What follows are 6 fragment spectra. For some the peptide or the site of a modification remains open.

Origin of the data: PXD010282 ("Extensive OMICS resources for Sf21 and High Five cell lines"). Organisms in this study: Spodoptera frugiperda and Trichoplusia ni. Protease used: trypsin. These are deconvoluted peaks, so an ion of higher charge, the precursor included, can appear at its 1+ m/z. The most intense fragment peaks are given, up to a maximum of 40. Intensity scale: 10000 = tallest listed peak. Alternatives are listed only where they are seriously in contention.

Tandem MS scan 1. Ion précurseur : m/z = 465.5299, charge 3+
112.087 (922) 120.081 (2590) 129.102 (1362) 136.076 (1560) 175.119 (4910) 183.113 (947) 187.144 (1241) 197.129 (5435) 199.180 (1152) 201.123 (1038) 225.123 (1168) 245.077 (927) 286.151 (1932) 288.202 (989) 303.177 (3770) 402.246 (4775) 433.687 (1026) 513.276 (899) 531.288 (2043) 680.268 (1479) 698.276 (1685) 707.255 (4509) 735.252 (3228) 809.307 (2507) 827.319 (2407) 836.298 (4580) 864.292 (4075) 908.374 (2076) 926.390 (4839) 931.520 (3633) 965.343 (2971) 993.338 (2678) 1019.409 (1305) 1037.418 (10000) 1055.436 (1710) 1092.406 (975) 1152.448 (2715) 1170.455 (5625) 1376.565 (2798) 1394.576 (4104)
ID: no reliable match
Neutral mass: 1393.568 Da

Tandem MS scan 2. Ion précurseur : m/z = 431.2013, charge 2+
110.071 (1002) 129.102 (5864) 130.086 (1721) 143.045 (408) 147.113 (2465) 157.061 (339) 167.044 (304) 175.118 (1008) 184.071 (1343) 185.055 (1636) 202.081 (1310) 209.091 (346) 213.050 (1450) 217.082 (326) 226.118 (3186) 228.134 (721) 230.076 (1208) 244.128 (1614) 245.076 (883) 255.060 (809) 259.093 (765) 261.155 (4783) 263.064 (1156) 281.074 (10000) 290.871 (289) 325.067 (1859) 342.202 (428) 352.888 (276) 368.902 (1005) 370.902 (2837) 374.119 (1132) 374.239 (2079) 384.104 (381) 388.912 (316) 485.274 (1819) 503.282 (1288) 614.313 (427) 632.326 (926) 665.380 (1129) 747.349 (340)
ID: NDEELNK
Reliability: firm
PTMs: none | Formula: C34H56N10O16 | Neutral mass: 860.388 Da
Labelled peaks: 129.102 -> y1-H2O; 130.086 -> y1-NH3; 147.113 -> y1; 202.081 -> a2; 213.050 -> b2-NH3; 230.076 -> b2; 244.128 -> y2-NH3; 261.155 -> y2; 374.119 -> int(DEE); 374.239 -> y3; 485.274 -> y4-H2O; 503.282 -> y4; 614.313 -> y5-H2O; 632.326 -> y5; 747.349 -> y6

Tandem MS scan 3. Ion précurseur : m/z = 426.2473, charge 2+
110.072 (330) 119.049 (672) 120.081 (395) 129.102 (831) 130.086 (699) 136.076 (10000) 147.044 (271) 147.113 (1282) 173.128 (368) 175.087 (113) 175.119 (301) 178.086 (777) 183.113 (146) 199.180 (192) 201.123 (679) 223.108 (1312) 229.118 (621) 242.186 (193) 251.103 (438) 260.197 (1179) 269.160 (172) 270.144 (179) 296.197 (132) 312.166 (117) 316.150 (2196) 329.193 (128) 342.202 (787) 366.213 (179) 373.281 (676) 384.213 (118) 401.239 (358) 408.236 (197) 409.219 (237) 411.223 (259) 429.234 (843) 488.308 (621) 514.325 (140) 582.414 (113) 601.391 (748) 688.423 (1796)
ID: YSLDLLK
Reliability: good
Next best: YSIDLIK (speculative)
PTMs: none | Formula: C40H66N8O12 | Neutral mass: 850.480 Da
Labelled peaks (best match): 129.102 -> y1-H2O; 130.086 -> y1-NH3; 136.076 -> immonium Y; 147.113 -> y1; 173.128 -> int(SL-CO); 183.113 -> int(SL-H2O); 201.123 -> int(SL); 223.108 -> a2; 229.118 -> int(LD); 242.186 -> y2-H2O; 251.103 -> b2; 260.197 -> y2; 316.150 -> int(SLD); 342.202 -> int(LDL); 373.281 -> y3; 429.234 -> int(SLDL); 488.308 -> y4; 601.391 -> y5; 688.423 -> y6

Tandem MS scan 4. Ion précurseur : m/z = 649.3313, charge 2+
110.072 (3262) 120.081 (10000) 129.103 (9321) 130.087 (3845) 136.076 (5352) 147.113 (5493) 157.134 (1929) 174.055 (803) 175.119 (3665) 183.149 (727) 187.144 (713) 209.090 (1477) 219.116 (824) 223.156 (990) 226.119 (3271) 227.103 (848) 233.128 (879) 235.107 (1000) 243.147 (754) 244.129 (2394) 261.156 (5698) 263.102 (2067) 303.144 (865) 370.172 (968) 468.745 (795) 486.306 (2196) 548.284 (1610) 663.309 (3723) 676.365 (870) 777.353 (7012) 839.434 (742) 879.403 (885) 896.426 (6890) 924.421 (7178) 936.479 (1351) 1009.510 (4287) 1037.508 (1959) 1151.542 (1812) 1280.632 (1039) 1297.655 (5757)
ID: YRLDDNFINK
Reliability: good
PTMs: none | Formula: C58H88N16O18 | Protein match: Phosphorylated adapter RNA export protein (LOC118266019, A0A2H1VB50) | Neutral mass: 1296.648 Da
Labelled peaks: 120.081 -> immonium F; 129.103 -> y1-H2O; 130.087 -> y1-NH3; 136.076 -> immonium Y; 147.113 -> y1; 243.147 -> y2-H2O; 244.129 -> y2-NH3; 261.156 -> y2; 303.144 -> b2-NH3; 548.284 -> b4; 663.309 -> b5; 777.353 -> b6; 896.426 -> a7; 924.421 -> b7; 1009.510 -> a8; 1037.508 -> b8; 1151.542 -> b9; 1297.655 -> precursor

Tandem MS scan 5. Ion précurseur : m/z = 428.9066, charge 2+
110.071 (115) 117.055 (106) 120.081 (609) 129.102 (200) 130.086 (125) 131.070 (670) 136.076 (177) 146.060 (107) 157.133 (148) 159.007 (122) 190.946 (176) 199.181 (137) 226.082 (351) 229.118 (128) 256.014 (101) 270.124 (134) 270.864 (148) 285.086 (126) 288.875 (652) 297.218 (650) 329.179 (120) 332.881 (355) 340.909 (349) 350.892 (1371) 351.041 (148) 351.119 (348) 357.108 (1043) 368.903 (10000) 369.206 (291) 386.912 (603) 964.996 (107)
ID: no peptide assigned
Neutral mass: 855.799 Da

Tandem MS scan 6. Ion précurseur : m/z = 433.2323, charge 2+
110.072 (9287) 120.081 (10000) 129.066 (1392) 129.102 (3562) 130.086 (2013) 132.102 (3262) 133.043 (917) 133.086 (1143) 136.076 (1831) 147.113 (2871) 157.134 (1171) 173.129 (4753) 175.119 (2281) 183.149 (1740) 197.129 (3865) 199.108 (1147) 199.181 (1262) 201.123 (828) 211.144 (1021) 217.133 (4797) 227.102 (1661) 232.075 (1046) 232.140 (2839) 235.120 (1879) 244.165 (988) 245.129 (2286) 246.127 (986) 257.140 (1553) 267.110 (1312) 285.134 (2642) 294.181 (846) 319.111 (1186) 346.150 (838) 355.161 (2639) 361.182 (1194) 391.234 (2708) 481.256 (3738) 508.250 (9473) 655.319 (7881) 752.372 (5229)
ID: IPFFEGR
Reliability: firm
PTMs: none | Formula: C42H60N10O10 | Neutral mass: 864.450 Da
Labelled peaks: 120.081 -> immonium F; 175.119 -> y1; 183.149 -> a2; 211.144 -> b2; 232.140 -> y2; 361.182 -> y3; 508.250 -> y4; 655.319 -> y5; 752.372 -> y6